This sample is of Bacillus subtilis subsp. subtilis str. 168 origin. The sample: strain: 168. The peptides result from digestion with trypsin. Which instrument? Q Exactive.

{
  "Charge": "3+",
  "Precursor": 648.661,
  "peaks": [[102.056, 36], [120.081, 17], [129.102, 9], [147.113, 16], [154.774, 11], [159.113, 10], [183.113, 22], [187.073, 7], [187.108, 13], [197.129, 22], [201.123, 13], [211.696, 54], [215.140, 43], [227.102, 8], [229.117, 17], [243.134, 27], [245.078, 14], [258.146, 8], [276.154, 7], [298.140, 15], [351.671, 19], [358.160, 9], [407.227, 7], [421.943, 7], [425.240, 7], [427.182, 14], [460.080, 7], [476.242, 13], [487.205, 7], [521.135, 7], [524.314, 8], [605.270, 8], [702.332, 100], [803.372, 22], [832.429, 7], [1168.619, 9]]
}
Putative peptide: ELLSVLDEELTPEAEEK, high
Modified residues: none; Monoisotopic mass: 1942.9623 Da; Backbone bonds with an ion: 7 of 16; Source protein: Putative HTH-type transcriptional regulator YvaV (yvaV, C0SPB8); Organism: Bacillus subtilis
Identified fragments: 702.332 y(6), 215.140 a(2), 102.056 a(1), 243.134 b(2), 183.113 int LS-H2O, 803.372 y(7), 351.671 y(6)^2, 229.117 int LD, 147.113 y(1), 298.140 int PEA, 427.182 int PEAE, 245.078 int DE, 187.108 int SV, 476.242 y(4), 201.123 int LS, 159.113 int SV-CO, 358.160 int LDE, 129.102 y(1)-H2O, 227.102 int PE, 605.270 y(5), 258.146 y(2)-H2O, 524.314 b(5)-H2O, 425.240 b(4)-H2O, 276.154 y(2), 487.205 int LDEE